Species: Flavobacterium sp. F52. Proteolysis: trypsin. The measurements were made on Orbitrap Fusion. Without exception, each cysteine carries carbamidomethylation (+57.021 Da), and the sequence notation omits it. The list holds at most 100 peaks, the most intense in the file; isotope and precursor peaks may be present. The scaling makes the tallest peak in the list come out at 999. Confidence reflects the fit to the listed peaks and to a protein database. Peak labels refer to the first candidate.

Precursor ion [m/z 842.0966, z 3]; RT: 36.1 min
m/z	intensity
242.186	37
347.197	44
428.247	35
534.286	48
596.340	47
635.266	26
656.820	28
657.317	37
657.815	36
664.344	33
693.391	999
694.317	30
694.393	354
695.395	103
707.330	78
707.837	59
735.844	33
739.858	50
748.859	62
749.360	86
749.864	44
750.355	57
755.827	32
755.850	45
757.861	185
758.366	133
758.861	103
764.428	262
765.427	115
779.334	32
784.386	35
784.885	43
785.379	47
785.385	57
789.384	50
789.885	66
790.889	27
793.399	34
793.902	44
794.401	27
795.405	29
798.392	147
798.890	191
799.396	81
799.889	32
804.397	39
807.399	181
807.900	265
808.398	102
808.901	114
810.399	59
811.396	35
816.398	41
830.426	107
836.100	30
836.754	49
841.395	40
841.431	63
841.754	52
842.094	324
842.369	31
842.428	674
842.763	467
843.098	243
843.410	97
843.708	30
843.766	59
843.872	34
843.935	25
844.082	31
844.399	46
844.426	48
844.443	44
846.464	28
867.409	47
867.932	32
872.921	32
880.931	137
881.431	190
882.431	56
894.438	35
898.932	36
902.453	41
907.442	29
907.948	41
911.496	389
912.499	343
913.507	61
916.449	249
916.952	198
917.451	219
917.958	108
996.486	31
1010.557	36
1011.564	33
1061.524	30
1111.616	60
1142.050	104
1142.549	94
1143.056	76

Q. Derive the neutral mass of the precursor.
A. By the relation M = (m/z − 1.00728) × 3, M is 2523.268 Da.

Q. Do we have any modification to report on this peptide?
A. No, there is none to report.

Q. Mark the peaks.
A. 693.391 y7+, 842.428 precursor+++ iso1, 842.763 precursor+++ iso2, 911.496 y9+, 694.393 y7+ iso1, 912.499 y9+ iso1, 842.094 precursor+++, 807.900 b13++ iso1, 764.428 y8+, 916.449 b15++, 843.098 precursor+++ iso3, 917.451 b15++ iso2, 916.952 b15++ iso1, 798.890 b13-NH3++, 881.431 b14++ iso1, 757.861 b12++, 807.399 b13++, 798.392 b13-H2O++, 880.931 b14++, 758.366 b12++ iso1, 765.427 y8+ iso1, 808.901 b13++ iso3, 917.958 b15++ iso3, 1142.050 y20++, 695.395 y7+ iso2, 758.861 b12++ iso2, 808.398 b13++ iso2, 1142.549 y20++ iso1, 749.360 b12-H2O++ iso1, 799.396 b13-NH3++ iso1, 707.330 b11++, 1143.056 y20++ iso2, 748.859 b12-H2O++, 913.507 y9+ iso2, 1111.616 y11+, 707.837 b11++ iso1, 810.399 b6+, 785.385 y15-NH3++, 534.286 b4+, 596.340 y6+, 347.197 y7++, 749.864 b12-H2O++ iso2, 793.902 y15++, 784.885 y15-H2O++, 907.948 b15-H2O++ iso1, 804.397 y21+++, 657.317 b10++ iso1, 242.186 b2+, 1010.557 y10+, 657.815 b10++ iso2, 428.247 y4+, 811.396 b6+ iso1, 1011.564 y10+ iso1, 836.100 precursor-H2O+++, 907.442 b15-H2O++, 656.820 b10++, 794.401 y15++ iso1

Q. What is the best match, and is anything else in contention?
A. IKYEEFKNEMTTVFAPPAPSPK, 99%